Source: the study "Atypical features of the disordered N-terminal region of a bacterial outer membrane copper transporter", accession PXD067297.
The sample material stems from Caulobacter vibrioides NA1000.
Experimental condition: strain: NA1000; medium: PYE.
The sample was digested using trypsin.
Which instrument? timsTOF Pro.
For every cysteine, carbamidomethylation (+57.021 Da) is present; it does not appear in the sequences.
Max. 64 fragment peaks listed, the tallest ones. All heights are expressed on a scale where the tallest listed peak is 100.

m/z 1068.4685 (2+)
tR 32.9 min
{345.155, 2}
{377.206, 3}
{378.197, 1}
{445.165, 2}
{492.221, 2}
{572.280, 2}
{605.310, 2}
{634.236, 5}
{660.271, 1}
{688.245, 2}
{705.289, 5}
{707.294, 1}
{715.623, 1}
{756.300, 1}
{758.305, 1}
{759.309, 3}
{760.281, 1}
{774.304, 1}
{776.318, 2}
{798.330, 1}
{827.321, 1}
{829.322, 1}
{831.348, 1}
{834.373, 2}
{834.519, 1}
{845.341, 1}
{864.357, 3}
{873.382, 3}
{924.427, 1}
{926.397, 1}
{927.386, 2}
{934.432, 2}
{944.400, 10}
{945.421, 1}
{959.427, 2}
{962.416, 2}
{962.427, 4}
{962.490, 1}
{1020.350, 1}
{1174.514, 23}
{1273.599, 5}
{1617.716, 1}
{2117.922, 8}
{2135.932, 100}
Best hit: FAGDENAASVPDQNDLDAMR [very strong]
Chemical formula: C87H134N26O35S; Theoretical neutral mass: 2134.9226 Da; Mass error: -0.1 ppm; Share of listed intensity explained: 80%; Bonds covered: 11 of 19; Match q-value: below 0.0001; Protein: Metalloprotease MmpA (mmpA, Q9A710); Observed mass: 2134.922 Da; Stretches of unproven order: F1-A2, G3-D4, E5-N6, P11-D12, N14-D15, D17-R20
Labelled peaks:
492.221  y4
605.310  y5 +L
834.373  y7 +ND
962.427  y8 +Q
1273.599  y11 +VPD
873.382  y16(2+)
959.427  y18(2+) +GD
634.236  b6
705.289  b7 +A
776.318  b8 +A
962.416  b10 +SV
1174.514  b12 +PD
945.421  y8-17
688.245  b7-17
758.305  b8-18
759.309  b8-17
845.341  b9-18
944.400  b10-18
2135.932  precursor